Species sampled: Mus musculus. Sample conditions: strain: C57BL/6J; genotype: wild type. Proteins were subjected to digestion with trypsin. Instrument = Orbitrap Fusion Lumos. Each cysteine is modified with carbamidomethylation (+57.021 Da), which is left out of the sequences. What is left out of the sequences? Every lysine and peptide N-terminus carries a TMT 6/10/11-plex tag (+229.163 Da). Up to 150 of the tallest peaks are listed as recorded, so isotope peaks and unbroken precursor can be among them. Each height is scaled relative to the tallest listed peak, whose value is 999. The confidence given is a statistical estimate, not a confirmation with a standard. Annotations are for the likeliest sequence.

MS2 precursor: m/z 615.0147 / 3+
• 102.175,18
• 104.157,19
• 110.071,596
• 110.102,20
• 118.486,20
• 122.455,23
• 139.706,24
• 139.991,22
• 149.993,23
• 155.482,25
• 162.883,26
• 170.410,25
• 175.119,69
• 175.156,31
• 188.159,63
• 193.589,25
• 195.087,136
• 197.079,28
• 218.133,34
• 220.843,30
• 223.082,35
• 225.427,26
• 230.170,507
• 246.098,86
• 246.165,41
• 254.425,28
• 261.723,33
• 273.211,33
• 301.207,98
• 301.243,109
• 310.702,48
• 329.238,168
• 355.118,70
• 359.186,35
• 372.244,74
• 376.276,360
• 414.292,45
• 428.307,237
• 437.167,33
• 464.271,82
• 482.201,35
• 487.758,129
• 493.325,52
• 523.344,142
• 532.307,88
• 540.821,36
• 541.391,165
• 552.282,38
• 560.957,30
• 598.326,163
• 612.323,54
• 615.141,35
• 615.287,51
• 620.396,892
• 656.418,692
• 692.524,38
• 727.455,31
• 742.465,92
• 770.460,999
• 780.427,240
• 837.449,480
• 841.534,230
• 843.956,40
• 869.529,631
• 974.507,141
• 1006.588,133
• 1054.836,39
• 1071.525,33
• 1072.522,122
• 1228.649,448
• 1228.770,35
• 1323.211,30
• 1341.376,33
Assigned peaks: 110.07 [imm H], 195.09 [internal-HG], 230.17 [intact tag], 301.24 [a_1], 310.70 [y_3^2], 329.24 [b_1], 355.12 [internal-HGC], 376.28 [y_1], 428.31 [b_2], 487.76 [y_6^2], 523.34 [y_2], 532.31 [b_8^2], 541.39 [b_3], 612.32 [b_9^2], 620.40 [y_3], 656.42 [b_4], 742.47 [a_5], 770.46 [b_5], 780.43 [y_4], 837.45 [y_5], 841.53 [a_6], 869.53 [b_6], 974.51 [y_6], 1006.59 [b_7]
Matches: {"VVIDNVHGCPFK": 0.99}
PTMs: only the fixed ones
Elemental formula: C78[13C]8H137N19[15N]2O21S
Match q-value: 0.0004
Species: Mus musculus
Measured neutral mass: 1842.022 Da